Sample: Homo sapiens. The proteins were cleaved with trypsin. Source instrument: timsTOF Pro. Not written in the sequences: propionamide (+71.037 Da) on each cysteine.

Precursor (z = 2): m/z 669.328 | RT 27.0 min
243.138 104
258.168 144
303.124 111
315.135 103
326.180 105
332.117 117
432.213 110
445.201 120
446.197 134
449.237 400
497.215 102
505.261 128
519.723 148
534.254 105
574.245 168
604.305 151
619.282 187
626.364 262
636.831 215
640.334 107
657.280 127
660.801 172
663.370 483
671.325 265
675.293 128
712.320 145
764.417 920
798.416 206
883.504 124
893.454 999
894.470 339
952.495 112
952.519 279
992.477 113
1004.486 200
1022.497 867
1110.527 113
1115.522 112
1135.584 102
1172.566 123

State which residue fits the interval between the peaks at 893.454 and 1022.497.
A residue mass of 129.043, that of glutamate (E), matches the observed gap of 129.043.

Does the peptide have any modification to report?
Yes. Modification entry: deamidation on N2.

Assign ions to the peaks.
449.237 is y4, 663.370 is y6, 764.417 is y7, 893.454 is y8, 1022.497 is y9, 1135.584 is y10, 445.201 is b4, 574.245 is b5, 675.293 is b6, 432.213 is y4-17, 1004.486 is y9-18, 657.280 is b6-18, 660.801 is p-17^2

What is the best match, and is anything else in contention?
SN[Deamidated]IEETTISSQK
Confidence: 0.98
Close rivals: n/a

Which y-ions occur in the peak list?
y4, y6, y7, y8, y9 and y10.

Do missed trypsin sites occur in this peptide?
There are none.